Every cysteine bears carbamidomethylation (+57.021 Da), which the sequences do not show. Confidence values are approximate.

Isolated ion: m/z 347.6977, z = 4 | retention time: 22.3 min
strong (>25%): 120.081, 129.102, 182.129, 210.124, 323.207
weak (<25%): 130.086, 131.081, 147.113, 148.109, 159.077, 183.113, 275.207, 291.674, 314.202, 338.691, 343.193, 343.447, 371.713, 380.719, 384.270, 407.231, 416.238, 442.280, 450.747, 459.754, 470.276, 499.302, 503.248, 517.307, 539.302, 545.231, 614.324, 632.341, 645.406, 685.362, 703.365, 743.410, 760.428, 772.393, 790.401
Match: QVLFS(-h2o)ADDRVKK, leaning, 80% / anything else, doubtful, 20%
Observed mass: 1386.762 Da
Fragment matches:
mz,ion
120.08,F immonium
323.21,y(5)^2
210.12,b(2)-H2O
129.10,y(1)-H2O
147.11,y(1)
416.24,y(7)^2
130.09,y(1)-NH3
380.72,y(6)^2
470.28,b(4)-H2O
760.43,y(6)
499.30,internal-DRVK
645.41,y(5)
539.30,b(5)-H2O
371.71,y(6)-H2O^2
384.27,internal-RVK
407.23,y(7)-H2O^2
314.20,y(5)-H2O^2
343.45,precursor-NH3^4
450.75,y(8)^2
275.21,y(2)
743.41,y(6)-NH3
343.19,precursor-H2O^4

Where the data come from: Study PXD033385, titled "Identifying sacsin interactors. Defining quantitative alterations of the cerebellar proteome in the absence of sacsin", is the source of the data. The study covers Homo sapiens and Mus musculus. Experimental condition: strain: C57BL/6; material: cerebellum; genotype: Sacs knockout; extract: whole tissue lysate (8 M urea); method: Orbitrap Exploris 480. Peptides were generated by digestion with trypsin. Acquired with HCD fragmentation.